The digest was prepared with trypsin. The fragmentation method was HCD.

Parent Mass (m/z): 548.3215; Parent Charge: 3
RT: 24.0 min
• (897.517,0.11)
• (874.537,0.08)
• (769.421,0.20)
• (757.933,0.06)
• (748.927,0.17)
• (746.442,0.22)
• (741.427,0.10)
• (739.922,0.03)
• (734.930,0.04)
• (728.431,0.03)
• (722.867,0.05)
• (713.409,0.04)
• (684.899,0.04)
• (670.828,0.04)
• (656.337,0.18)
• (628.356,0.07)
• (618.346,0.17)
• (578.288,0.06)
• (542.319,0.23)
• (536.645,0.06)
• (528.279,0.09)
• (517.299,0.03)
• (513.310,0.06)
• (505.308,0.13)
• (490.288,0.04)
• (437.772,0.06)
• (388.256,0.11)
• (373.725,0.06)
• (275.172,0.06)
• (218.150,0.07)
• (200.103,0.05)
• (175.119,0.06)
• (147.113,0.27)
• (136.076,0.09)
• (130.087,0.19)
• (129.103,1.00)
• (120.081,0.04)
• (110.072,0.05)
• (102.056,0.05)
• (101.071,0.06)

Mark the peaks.
ion	m/z
imm. Q	101.071
a1	102.056
y1-18	129.103
y1-17	130.087
y1	147.113
y2	218.150
y3	275.172
y7^2	373.725
y4	388.256
y8^2	437.772
y13^3	505.308
b8^2	513.310
y5	517.299
b4	528.279
parent-18^3	542.319
y6	618.346
b10^2	628.356
b5	656.337
b11^2	684.899
b12^2	713.409
y7-18	728.431
b13-18^2	739.922
a6	741.427
y7	746.442
b13^2	748.927
b6	769.421
y8	874.537
b7	897.517

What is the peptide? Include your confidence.
1) ERLEQIKKTELGAK, probability 99%